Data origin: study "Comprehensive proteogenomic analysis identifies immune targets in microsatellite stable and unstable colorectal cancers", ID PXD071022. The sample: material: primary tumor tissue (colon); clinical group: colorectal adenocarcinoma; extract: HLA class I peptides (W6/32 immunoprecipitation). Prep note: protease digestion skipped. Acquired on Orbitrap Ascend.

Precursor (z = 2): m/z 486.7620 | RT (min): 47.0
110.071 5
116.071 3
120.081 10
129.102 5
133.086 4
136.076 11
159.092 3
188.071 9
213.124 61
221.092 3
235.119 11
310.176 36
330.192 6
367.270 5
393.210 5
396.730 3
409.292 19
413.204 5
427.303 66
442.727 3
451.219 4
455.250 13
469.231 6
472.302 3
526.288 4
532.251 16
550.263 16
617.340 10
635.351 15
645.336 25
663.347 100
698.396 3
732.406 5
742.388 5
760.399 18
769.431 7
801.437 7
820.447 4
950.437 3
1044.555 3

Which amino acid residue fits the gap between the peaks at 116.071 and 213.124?
Between the peaks lies a gap of 97.053, matching proline (P), for which the residue mass is 97.053.

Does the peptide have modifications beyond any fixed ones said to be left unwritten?
Nope.

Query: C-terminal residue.
Proline, P.

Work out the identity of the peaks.
mz,ion
663.347,b(6)
213.124,y(2)
310.176,y(3)
645.336,b(6)-H2O
760.399,b(7)
550.263,b(5)
532.251,b(5)-H2O
635.351,a(6)
235.119,b(2)
330.192,b(3)-H2O
732.406,a(7)
413.204,internal PISD
742.388,b(7)-H2O
110.071,H immonium
526.288,internal PISDL
116.071,y(1)

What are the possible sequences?
HPISDLPPP (99%)

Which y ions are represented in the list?
y1, y2 and y3.

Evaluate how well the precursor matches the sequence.
Since the calculated m/z is 486.7611, the error works out to +1.9 ppm.

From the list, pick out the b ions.
b2, b5, b6 and b7.

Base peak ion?
Identity of m/z 663.347: b(6) - the first 6 residues (HPISDL), charge 1+.